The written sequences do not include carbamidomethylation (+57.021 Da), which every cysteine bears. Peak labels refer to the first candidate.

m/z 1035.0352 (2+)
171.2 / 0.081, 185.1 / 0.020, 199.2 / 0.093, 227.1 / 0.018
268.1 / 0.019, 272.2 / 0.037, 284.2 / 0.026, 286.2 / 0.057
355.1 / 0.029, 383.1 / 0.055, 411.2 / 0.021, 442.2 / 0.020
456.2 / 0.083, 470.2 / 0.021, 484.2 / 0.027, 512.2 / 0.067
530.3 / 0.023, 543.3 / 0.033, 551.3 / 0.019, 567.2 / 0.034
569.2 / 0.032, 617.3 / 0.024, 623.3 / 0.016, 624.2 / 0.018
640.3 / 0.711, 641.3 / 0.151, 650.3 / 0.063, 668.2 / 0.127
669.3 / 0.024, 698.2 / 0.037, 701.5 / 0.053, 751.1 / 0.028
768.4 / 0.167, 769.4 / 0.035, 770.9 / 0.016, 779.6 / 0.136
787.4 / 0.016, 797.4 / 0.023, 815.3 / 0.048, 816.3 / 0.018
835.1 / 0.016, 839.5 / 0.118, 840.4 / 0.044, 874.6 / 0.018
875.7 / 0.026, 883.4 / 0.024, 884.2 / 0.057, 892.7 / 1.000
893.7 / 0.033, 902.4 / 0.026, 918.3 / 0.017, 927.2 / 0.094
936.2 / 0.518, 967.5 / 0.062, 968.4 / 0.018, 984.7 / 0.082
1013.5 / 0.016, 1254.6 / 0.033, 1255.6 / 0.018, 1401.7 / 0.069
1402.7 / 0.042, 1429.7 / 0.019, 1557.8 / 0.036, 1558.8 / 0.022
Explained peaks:
171.2,a2
199.2,b2
268.1,b3-H2O
272.2,y2
286.2,b3
355.1,a4
383.1,b4
456.2,y4
484.2,a5
512.2,b5
543.3,y5
551.3,b6-H2O
569.2,b6
623.3,y6-NH3
640.3,y6
641.3,y6 13C
650.3,b7-H2O
668.2,b7
669.3,b7 13C
701.5,y13++
751.1,y14++
768.4,y7
769.4,y7 13C
779.6,y15++
797.4,b8-H2O
815.3,b8
816.3,b8 13C
839.5,y8
840.4,y8 13C
892.7,y17++
902.4,b9
927.2,y18-H2O++
936.2,y18++
967.5,y9
968.4,y9 13C
984.7,y19++
1254.6,y12
1255.6,y12 13C
1429.7,b14
1557.8,y15
1558.8,y15 13C
Ranked matches:
1) TPSPEGVFSSLQAKPSPSPR 0.99
Modifications: none
Chemical formula: C91H145N25O30
Precursor error: -1.5 ppm
Explained intensity: 88%
Cleavages seen: 16 of 19
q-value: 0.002
Neutral mass: 2068.056 Da
Residues whose order the peaks leave open: S10-L11, P17-S18, P19-R20

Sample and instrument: Proteins were cut into peptides with trypsin. The experiment used HCD for fragmentation. Fragments were measured at unit resolution, so match them within 0.5 m/z.